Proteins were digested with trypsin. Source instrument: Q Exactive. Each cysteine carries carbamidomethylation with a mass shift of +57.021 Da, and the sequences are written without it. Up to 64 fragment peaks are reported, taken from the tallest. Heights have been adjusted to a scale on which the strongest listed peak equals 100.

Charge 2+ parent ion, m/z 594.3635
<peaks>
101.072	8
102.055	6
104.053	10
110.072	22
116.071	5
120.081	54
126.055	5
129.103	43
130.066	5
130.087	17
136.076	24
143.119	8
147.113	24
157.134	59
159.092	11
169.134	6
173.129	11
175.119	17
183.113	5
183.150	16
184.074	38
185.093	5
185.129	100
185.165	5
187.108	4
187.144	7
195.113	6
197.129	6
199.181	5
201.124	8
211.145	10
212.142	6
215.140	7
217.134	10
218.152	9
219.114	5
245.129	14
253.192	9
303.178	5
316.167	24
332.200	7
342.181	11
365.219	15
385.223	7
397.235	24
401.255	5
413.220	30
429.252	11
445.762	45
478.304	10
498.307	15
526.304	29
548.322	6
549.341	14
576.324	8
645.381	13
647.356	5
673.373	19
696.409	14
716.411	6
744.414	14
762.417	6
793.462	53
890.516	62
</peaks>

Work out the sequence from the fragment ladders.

From precursor m/z 594.3635 and charge 2+, the neutral mass comes to 1186.712 Da.

Start at 19.018 (water plus a proton) and follow the y series from the C-terminus:
y1 147.113: +128.095 = K
y2 218.152: +71.039 = A
y3 365.219: +147.067 = F
y4 478.304: +113.085 = L/I
y5 549.341: +71.037 = A
y6 696.409: +147.068 = F
y7 793.462: +97.053 = P
y8 890.516: +97.054 = P
Step from the last y ion to MH+: 297.20 = a stretch of undetermined residues

These singly charged ions give only part of the sequence: <297.20>PPFALFAK. L = Leu or Ile.

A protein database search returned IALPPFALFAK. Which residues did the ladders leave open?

IAL accounts for the 297.20 gap (calc. 297.205).
The whole peptide comes to 1186.711 Da, against 1186.712 measured.

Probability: 99%
Assignments:
185.129  b2
890.516  y8
157.134  a2
120.081  F immonium
793.462  y7
445.762  y8^2
129.103  y1-H2O
413.220  internal-PPFA
526.304  internal-PPFAL
397.235  y7^2
316.167  internal-PFA
147.113  y1
673.373  internal-PPFALF
130.087  y1-NH3
183.150  internal-LP-CO
365.219  y3
549.341  y5
245.129  internal-PF
696.409  y6
429.252  internal-PFAL
342.181  internal-PPF
217.134  internal-PF-CO
478.304  y4
211.145  internal-LP
218.152  y2
201.124  y2-NH3
576.324  internal-PFALF
332.200  internal-FAL
195.113  internal-PP
647.356  internal-PFALFA
219.114  internal-FA